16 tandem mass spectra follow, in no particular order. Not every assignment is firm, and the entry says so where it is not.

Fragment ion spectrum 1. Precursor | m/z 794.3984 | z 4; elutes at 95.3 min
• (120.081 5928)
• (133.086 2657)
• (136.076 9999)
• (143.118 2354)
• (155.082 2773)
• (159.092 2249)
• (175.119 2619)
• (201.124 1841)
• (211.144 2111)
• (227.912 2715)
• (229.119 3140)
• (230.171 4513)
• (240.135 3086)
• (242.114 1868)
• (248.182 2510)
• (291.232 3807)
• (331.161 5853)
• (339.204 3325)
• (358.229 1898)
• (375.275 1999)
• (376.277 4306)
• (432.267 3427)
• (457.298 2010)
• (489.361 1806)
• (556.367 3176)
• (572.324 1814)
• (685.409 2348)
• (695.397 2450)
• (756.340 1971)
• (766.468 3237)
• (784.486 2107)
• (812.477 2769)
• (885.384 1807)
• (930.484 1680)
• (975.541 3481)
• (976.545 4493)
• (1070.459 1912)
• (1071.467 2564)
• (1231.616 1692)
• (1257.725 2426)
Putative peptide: (+229.16)-QVVIDGETC(+57.02)LLDILDTAGQEEYSAM(+15.99)R with an M+3 precursor
Assignment confidence: 50%
Other contenders: other, 50%
Precursor neutral mass: 3173.564 Da (M+3 peak)
Matched peaks: 175.119: y1+, 358.229: b1+, 457.298: b2+, 556.367: b3+, 784.486: b5+, 1231.616: b9+, 766.468: b5-H2O+, 136.076: imm. Y, 230.171: cleaved tag

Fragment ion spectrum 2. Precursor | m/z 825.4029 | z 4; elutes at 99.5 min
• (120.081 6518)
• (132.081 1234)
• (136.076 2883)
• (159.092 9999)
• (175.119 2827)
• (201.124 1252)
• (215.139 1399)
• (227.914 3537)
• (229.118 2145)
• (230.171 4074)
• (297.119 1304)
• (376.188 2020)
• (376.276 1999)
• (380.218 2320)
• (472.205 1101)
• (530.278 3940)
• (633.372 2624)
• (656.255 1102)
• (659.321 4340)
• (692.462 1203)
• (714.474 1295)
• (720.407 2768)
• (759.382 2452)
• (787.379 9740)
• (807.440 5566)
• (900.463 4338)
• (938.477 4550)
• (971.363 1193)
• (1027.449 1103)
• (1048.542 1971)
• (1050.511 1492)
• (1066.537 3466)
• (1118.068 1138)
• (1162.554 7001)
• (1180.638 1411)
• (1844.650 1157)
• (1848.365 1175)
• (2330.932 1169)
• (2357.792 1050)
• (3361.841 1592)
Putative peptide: (+229.16)-ANDEQIFDWVEANLDEIQMSSPTFLR with an M+1 precursor
Assignment confidence: 85%
Other contenders: (+229.16)-ANDEQIFDWVEAN(+0.98)LDEIQMSSPTFLR, 5%
Formula: C143[13C]4H222N35[15N]O48S
Share of listed intensity explained: 71%
Precursor neutral mass: 3297.582 Da (M+1 peak)
Matched peaks (top candidate): 175.119: y1+, 633.372: y5+, 720.407: y6+, 807.440: y7+, 938.477: y8+, 1066.537: y9+, 530.278: b3+, 659.321: b4+, 787.379: b5+, 900.463: b6+, 1162.554: b8+, 759.382: a5+, 201.124: int. VE-CO, 229.118: int. VE, 376.188: int. IFD, 472.205: int. NLDE, 120.081: imm. F, 159.092: imm. W, 230.171: cleaved tag

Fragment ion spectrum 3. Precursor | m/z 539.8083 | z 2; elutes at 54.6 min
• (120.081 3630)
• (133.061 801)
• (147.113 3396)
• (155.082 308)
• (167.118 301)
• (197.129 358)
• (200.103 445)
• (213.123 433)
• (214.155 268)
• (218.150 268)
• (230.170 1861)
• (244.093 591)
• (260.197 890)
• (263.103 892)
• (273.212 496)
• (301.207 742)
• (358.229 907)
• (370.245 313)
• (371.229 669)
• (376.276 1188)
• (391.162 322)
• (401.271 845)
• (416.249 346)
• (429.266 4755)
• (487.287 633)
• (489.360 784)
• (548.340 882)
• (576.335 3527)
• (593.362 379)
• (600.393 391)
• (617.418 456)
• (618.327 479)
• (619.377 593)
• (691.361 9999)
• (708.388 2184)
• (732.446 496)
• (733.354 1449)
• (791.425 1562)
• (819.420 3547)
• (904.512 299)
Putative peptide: AGAFDQLK(+229.16)
Assignment confidence: 80%
Other contenders: other, 20%
Precursor neutral mass: 1077.602 Da
Matched peaks: 376.276: y1+, 489.360: y2+, 617.418: y3+, 732.446: y4+, 200.103: b3+, 600.393: y3-NH3+, 120.081: imm. F, 230.170: cleaved tag

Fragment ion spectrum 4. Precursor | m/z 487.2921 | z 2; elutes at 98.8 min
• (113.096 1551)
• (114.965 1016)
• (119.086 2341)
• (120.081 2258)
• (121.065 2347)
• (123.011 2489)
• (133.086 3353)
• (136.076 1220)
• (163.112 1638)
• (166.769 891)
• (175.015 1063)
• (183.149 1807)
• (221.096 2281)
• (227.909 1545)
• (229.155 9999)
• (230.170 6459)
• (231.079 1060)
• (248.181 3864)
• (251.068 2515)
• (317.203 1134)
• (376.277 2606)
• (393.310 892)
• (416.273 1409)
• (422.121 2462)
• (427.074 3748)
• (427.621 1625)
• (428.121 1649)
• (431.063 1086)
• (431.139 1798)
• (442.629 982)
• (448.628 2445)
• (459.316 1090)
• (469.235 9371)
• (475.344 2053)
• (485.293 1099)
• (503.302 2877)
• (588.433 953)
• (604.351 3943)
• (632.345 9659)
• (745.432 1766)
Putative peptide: (+229.16)-SVSELPI
Assignment confidence: 95%
Formula: C41[13C]4H77N8[15N]O14
Share of listed intensity explained: 37%
Precursor neutral mass: 972.570 Da
Matched peaks: 229.155: y2+, 317.203: b1+, 416.273: b2+, 503.302: b3+, 632.345: b4+, 745.432: b5+, 485.293: b3-H2O+, 604.351: a4+, 230.170: cleaved tag

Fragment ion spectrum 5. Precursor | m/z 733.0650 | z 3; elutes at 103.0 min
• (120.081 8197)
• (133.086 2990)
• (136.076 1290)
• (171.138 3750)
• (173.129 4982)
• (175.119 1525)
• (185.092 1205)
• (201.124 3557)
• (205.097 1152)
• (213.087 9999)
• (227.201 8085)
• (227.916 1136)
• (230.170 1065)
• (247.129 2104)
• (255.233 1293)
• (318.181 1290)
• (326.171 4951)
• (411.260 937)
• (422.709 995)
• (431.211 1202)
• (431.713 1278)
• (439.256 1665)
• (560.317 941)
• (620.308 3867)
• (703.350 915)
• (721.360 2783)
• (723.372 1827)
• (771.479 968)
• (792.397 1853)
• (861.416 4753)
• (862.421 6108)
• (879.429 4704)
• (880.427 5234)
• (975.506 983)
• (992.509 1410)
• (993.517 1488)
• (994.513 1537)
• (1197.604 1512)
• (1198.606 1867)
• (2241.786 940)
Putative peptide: (+229.16)-SSTDTASIFGIIPDIISLD with an M+3 precursor
Assignment confidence: 90%
Formula: C95[13C]4H161N20[15N]O34
Share of listed intensity explained: 50%
Precursor neutral mass: 2196.173 Da (M+3 peak)
Matched peaks: 247.129: y2+, 620.308: b4+, 721.360: b5+, 792.397: b6+, 879.429: b7+, 992.509: b8+, 703.350: b5-H2O+, 861.416: b7-H2O+, 318.181: int. IFG, 326.171: int. IPD, 439.256: int. IIPD, 120.081: imm. F, 230.170: cleaved tag, 862.421: b7-H2O+ isotope, 880.427: b7+ isotope, 993.517: b8+ isotope, 994.513: b8+ 2nd isotope

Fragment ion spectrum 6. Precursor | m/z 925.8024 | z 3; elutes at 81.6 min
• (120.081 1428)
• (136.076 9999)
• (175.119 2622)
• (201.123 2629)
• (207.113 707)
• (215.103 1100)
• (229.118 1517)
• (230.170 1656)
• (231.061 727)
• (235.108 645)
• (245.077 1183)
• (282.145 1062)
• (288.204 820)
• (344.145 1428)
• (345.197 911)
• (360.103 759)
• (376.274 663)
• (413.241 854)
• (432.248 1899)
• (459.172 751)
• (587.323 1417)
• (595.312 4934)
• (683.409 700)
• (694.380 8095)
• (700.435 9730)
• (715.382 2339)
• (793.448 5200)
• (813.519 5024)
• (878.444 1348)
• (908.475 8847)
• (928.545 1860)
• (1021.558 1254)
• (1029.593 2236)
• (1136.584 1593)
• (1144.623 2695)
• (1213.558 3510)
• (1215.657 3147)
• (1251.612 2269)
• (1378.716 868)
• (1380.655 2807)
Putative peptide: (+229.16)-MAYVVDLDDEYADTDIP(+15.99)TTLIR with an M+1 precursor
Assignment confidence: 90%
Formula: C119[13C]4H193N26[15N]O43S
Share of listed intensity explained: 61%
Precursor neutral mass: 2774.385 Da (M+1 peak)
Matched peaks: 175.119: y1+, 288.204: y2+, 432.248: b2+, 595.312: b3+, 694.380: b4+, 793.448: b5+, 908.475: b6+, 1021.558: b7+, 1136.584: b8+, 1251.612: b9+, 1380.655: b10+, 201.123: int. DL-CO, 207.113: int. AY-CO, 215.103: int. VD, 229.118: int. DL, 231.061: int. DD, 235.108: int. AY, 245.077: int. DE, 344.145: int. DLD, 360.103: int. DDE, 459.172: int. DLDD, 136.076: imm. Y, 230.170: cleaved tag

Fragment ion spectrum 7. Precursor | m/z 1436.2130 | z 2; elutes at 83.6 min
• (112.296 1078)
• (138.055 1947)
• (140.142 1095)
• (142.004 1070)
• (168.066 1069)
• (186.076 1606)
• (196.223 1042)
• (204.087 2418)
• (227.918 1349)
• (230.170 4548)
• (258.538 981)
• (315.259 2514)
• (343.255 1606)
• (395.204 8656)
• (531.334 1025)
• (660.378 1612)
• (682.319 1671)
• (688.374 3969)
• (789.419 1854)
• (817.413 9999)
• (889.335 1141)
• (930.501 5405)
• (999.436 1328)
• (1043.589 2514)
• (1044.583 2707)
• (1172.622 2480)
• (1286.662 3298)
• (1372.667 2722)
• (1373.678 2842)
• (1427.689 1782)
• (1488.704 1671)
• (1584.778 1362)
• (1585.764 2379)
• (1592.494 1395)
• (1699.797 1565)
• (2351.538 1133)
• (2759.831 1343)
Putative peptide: (+229.16)-LSEEEILENPDLFLTSEATDYGR with an M+1 precursor
Assignment confidence: 99%
Formula: C123[13C]4H197N28[15N]O46
Share of listed intensity explained: 70%
Precursor neutral mass: 2870.411 Da (M+1 peak)
Matched peaks: 395.204: y3+, 682.319: y6+, 999.436: y9+, 1372.667: y12+, 1584.778: y14+, 343.255: b1+, 688.374: b4+, 817.413: b5+, 930.501: b6+, 1043.589: b7+, 1172.622: b8+, 1286.662: b9+, 315.259: a1+, 531.334: a3+, 660.378: a4+, 789.419: a5+, 230.170: cleaved tag, 1044.583: b7+ isotope, 1373.678: y12+ isotope

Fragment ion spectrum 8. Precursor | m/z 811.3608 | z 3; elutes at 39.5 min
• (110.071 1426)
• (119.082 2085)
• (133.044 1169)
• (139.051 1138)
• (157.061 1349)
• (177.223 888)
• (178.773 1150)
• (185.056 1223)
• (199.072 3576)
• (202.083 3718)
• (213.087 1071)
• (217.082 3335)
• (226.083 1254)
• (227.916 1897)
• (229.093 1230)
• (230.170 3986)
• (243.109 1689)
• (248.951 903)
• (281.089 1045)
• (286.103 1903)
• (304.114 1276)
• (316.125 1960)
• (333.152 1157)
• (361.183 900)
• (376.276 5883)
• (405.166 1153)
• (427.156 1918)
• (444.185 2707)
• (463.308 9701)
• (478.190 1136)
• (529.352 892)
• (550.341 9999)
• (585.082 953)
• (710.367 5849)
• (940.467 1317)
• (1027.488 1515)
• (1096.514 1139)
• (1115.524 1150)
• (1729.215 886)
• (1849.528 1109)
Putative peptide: NSNQLGGNTESSESSETC(+57.02)SSK(+229.16)
Assignment confidence: 90%
Formula: C90[13C]4H155N28[15N]O44S
Share of listed intensity explained: 73%
Precursor neutral mass: 2431.061 Da
Matched peaks: 376.276: y1+, 463.308: y2+, 550.341: y3+, 710.367: y4+, 940.467: y6+, 1027.488: y7+, 202.083: b2+, 316.125: b3+, 444.185: b4+, 1096.514: y8-H2O+, 185.056: b2-NH3+, 427.156: b4-NH3+, 199.072: int. ES-H2O, 217.082: int. ES, 229.093: int. GGN, 243.109: int. NQ, 286.103: int. ESS-H2O, 304.114: int. ESS, 133.044: imm. C(cam), 230.170: cleaved tag

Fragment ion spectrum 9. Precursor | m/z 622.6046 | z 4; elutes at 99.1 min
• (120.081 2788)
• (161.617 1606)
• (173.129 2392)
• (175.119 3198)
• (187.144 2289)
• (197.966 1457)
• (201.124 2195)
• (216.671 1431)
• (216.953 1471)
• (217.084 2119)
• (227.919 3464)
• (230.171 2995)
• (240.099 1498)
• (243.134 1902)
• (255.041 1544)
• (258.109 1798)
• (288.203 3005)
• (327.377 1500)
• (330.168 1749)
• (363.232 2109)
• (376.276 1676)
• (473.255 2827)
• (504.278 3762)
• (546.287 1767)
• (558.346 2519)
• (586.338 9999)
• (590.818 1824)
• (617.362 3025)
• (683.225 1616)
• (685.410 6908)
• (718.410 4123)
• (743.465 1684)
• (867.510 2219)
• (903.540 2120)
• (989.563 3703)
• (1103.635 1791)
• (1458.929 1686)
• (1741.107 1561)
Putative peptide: (+229.16)-GEGLVLSLEEQLSALTLSELR with an M+1 precursor
Assignment confidence: 90%
Formula: C106[13C]4H189N26[15N]O37
Share of listed intensity explained: 64%
Precursor neutral mass: 2486.389 Da (M+1 peak)
Matched peaks: 175.119: y1+, 288.203: y2+, 504.278: y4+, 617.362: y5+, 718.410: y6+, 989.563: y9+, 473.255: b3+, 586.338: b4+, 685.410: b5+, 867.510: b7-H2O+, 558.346: a4+, 173.129: int. LS-CO, 201.124: int. LS, 217.084: int. SE, 240.099: int. EQ-H2O, 243.134: int. LE, 258.109: int. EQ, 330.168: int. SLE, 230.171: cleaved tag

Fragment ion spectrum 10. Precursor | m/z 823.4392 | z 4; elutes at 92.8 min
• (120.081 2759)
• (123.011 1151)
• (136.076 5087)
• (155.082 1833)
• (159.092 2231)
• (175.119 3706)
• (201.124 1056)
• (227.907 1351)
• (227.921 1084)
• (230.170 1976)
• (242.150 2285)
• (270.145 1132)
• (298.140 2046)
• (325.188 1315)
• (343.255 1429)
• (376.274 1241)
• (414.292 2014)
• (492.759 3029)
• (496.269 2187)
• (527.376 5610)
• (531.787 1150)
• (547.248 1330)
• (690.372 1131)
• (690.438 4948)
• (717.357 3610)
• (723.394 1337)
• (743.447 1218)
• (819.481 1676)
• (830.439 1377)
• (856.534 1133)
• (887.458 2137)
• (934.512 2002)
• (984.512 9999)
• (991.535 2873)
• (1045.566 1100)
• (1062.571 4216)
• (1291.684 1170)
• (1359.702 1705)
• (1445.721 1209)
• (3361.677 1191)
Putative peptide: (+229.16)-LALYEDGALDSLQLLSSSSLPGLGLEQDR with an M+1 precursor
Assignment confidence: 98%
Formula: C141[13C]4H238N35[15N]O50
Share of listed intensity explained: 73%
Precursor neutral mass: 3289.728 Da (M+1 peak)
Matched peaks: 175.119: y1+, 547.248: y4+, 717.357: y6+, 830.439: y7+, 887.458: y8+, 984.512: y9+, 492.759: y9++, 1445.721: y14+, 343.255: b1+, 414.292: b2+, 527.376: b3+, 690.438: b4+, 819.481: b5+, 934.512: b6+, 991.535: b7+, 1062.571: b8+, 1359.702: b11-H2O+, 155.082: int. PG, 201.124: int. SL, 242.150: int. LQ, 325.188: int. PGLG, 136.076: imm. Y, 230.170: cleaved tag

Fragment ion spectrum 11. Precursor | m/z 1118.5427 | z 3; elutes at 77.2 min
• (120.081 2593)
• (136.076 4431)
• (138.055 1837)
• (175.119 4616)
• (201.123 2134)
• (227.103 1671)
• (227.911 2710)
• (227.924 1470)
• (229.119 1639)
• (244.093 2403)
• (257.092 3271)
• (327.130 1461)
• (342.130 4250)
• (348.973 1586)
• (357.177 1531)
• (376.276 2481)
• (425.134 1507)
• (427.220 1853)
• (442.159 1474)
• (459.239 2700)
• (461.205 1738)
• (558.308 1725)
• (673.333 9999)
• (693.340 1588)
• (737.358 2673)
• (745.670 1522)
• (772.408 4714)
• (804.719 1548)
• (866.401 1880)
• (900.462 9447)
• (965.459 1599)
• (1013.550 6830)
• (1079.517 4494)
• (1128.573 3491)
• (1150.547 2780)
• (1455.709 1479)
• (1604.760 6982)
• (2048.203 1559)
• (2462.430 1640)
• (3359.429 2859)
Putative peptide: (+229.16)-NDVDVQIDQESYLPEDIAGGVEIYNGDR with an M+1 precursor
Assignment confidence: 99%
Formula: C141[13C]4H223N36[15N]O54
Share of listed intensity explained: 71%
Precursor neutral mass: 3352.606 Da (M+1 peak)
Matched peaks: 175.119: y1+, 461.205: y4+, 737.358: y6+, 866.401: y7+, 965.459: y8+, 1079.517: y10+, 1150.547: y11+, 1604.760: y15+, 459.239: b2+, 558.308: b3+, 673.333: b4+, 772.408: b5+, 900.462: b6+, 1013.550: b7+, 1128.573: b8+, 201.123: int. ID-CO, 227.103: int. PE, 229.119: int. ID, 244.093: int. DQ, 342.130: int. PED, 357.177: int. QID, 136.076: imm. Y

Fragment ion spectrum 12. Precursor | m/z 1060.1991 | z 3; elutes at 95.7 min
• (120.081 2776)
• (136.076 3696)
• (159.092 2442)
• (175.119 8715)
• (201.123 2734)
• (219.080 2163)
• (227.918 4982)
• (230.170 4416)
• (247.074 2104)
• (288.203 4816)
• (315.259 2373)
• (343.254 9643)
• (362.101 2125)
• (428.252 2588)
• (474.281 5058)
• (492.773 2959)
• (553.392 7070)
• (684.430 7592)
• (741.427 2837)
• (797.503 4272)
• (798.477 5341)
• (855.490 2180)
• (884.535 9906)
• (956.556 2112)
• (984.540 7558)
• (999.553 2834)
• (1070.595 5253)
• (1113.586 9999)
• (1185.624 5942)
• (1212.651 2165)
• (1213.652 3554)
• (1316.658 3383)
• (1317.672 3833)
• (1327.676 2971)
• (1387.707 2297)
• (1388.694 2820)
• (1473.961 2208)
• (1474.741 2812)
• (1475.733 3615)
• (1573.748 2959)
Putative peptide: (+229.16)-IPLMNGEEVDM(+15.99)DLSAMDADSPLLWIR with an M+2 precursor
Assignment confidence: 90%
Formula: C135[13C]4H223N32[15N]O45S3
Share of listed intensity explained: 77%
Precursor neutral mass: 3177.575 Da (M+2 peak)
Matched peaks: 175.119: y1+, 288.203: y2+, 474.281: y3+, 797.503: y6+, 884.535: y7+, 999.553: y8+, 1070.595: y9+, 1185.624: y10+, 1316.658: y11+, 1387.707: y12+, 343.254: b1+, 553.392: b3+, 684.430: b4+, 798.477: b5+, 855.490: b6+, 984.540: b7+, 1113.586: b8+, 1212.651: b9+, 1327.676: b10+, 315.259: a1+, 201.123: int. LS, 219.080: int. MD-CO, 247.074: int. MD, 159.092: imm. W, 230.170: cleaved tag, 1213.652: b9+ isotope, 1317.672: y11+ isotope

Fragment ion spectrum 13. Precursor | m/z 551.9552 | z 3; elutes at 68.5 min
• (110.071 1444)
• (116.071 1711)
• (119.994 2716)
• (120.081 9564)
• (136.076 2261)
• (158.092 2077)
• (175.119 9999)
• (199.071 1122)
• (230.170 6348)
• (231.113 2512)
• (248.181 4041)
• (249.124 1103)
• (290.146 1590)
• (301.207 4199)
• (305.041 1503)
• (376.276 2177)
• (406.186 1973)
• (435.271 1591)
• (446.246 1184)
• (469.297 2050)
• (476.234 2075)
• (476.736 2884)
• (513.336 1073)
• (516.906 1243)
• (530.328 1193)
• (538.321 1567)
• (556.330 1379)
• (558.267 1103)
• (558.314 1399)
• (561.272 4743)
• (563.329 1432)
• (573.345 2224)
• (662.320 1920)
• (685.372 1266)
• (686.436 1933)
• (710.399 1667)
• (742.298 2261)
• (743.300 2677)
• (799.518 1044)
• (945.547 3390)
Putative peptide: (+229.16)-APASEEEFQFLR with an M+1 precursor
Assignment confidence: 99%
Formula: C72[13C]4H114N17[15N]O23
Share of listed intensity explained: 48%
Precursor neutral mass: 1652.844 Da (M+1 peak)
Matched peaks: 175.119: y1+, 435.271: y3+, 563.329: y4+, 710.399: y5+, 301.207: b1+, 469.297: b3+, 556.330: b4+, 685.372: b5+, 158.092: y1-NH3+, 476.234: y7-NH3++, 538.321: b4-H2O+, 120.081: imm. F, 230.170: cleaved tag, 476.736: y7-NH3++ isotope

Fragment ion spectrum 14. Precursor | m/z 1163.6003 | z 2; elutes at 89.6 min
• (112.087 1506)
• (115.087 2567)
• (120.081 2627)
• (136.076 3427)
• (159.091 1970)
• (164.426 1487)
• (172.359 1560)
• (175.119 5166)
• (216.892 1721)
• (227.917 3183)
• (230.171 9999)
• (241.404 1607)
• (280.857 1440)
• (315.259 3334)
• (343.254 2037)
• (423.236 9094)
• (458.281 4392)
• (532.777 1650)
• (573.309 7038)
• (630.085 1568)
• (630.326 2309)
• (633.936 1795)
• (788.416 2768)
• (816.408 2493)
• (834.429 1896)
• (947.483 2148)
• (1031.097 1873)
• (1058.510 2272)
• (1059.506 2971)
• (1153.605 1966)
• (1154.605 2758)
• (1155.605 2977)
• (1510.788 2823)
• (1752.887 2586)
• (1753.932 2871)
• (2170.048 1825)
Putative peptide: (+229.16)-LDDGWNQIQFNLLDFTR with an M+2 precursor
Assignment confidence: 99%
Formula: C103[13C]4H159N26[15N]O31
Share of listed intensity explained: 64%
Precursor neutral mass: 2325.186 Da (M+2 peak)
Matched peaks: 175.119: y1+, 423.236: y3+, 1153.605: y9+, 343.254: b1+, 458.281: b2+, 573.309: b3+, 630.326: b4+, 816.408: b5+, 1058.510: b7+, 315.259: a1+, 788.416: a5+, 112.087: imm. R-NH3, 120.081: imm. F, 159.091: imm. W, 230.171: cleaved tag, 1059.506: b7+ isotope, 1154.605: y9+ isotope, 1155.605: y9+ 2nd isotope

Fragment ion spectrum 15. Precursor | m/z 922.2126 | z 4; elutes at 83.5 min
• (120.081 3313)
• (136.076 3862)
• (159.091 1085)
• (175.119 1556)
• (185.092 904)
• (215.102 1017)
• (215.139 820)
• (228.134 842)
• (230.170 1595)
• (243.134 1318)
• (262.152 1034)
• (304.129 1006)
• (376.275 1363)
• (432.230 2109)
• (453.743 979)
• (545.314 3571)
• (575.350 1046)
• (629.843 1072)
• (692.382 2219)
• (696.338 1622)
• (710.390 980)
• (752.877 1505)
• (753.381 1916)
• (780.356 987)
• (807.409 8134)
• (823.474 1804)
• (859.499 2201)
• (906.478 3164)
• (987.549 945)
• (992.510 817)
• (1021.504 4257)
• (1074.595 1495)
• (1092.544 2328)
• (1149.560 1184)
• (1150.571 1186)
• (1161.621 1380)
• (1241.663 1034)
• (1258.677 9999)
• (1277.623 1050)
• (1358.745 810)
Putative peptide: (+229.16)-SDIFDVDAGQNLELEYASMVPSSQGNLSILSR with an M+1 precursor
Assignment confidence: 99%
Formula: C156[13C]4H255N40[15N]O56S
Share of listed intensity explained: 79%
Precursor neutral mass: 3684.821 Da (M+1 peak)
Matched peaks: 175.119: y1+, 262.152: y2+, 575.350: y5+, 859.499: y8+, 1074.595: y10+, 1161.621: y11+, 1258.677: y12+, 629.843: y12++, 432.230: b2+, 545.314: b3+, 692.382: b4+, 807.409: b5+, 906.478: b6+, 1021.504: b7+, 1092.544: b8+, 1149.560: b9+, 1277.623: b10+, 185.092: int. PS, 215.102: int. DV, 215.139: int. LE-CO, 228.134: int. NL, 243.134: int. LE, 120.081: imm. F, 136.076: imm. Y, 230.170: cleaved tag, 1150.571: b9+ isotope

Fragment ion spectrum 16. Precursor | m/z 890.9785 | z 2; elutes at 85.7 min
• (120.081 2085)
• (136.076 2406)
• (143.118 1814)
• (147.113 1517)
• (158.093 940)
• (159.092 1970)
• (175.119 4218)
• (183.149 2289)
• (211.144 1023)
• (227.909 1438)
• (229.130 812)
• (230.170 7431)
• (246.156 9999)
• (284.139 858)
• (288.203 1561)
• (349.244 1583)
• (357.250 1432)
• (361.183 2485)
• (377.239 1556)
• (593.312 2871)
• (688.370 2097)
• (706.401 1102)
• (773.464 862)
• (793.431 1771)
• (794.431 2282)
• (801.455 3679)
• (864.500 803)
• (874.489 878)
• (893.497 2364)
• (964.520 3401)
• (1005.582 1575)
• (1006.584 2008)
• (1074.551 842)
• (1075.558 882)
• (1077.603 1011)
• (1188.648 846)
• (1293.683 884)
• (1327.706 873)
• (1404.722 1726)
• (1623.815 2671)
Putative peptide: (+229.16)-FSEISVLIWDDAR with an M+1 precursor
Assignment confidence: 99%
Formula: C79[13C]4H127N18[15N]O24
Share of listed intensity explained: 57%
Precursor neutral mass: 1779.942 Da (M+1 peak)
Matched peaks: 175.119: y1+, 246.156: y2+, 361.183: y3+, 1074.551: y9+, 377.239: b1+, 593.312: b3+, 706.401: b4+, 793.431: b5+, 1005.582: b7+, 158.093: y1-NH3+, 229.130: y2-NH3+, 874.489: b6-H2O+, 349.244: a1+, 120.081: imm. F, 159.092: imm. W, 230.170: cleaved tag, 794.431: b5+ isotope, 1006.584: b7+ isotope, 1075.558: y9+ isotope

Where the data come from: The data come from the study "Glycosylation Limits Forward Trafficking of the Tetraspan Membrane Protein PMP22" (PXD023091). The sample analysed here came from Homo sapiens. Proteins were proteolysed with trypsin. The method of fragmentation was HCD.